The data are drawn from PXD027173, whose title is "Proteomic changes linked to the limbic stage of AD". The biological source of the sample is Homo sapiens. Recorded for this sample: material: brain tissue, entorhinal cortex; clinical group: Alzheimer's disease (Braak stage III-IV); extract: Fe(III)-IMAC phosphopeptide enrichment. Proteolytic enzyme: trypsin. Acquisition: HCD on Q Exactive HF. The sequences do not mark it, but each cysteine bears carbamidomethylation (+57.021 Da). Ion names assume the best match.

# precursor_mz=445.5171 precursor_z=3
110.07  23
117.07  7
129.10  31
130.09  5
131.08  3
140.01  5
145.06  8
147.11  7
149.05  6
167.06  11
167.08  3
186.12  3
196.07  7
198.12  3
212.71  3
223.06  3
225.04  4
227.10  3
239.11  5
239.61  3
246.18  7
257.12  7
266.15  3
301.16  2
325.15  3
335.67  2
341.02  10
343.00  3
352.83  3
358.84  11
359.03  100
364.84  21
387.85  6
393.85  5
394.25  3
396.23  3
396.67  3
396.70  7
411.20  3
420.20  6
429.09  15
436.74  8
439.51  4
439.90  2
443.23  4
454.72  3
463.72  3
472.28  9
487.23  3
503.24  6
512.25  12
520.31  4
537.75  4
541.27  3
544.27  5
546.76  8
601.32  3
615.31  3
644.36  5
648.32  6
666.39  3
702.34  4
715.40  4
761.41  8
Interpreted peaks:
y2: 257.12
y4: 443.23
y5: 544.27
y6: 615.31
y7: 702.34
y8^2: 420.20
y9^2: 463.72
y10^2: 512.25
b2: 145.06
y2-H2O: 239.11
y8-H2O^2: 411.20
y9-H2O^2: 454.72
y10-H2O^2: 503.24
y11-H3PO4^2: 546.76
a2: 117.07
precursor-H2O^3: 439.51
H immonium: 110.07
Plausible peptides:
* GSS(+79.97)PSHSATSVHT (medium, 80%)
* GSSPS(+79.97)HSATSVHT (very low, 15%)
Measured neutral mass: 1333.529 Da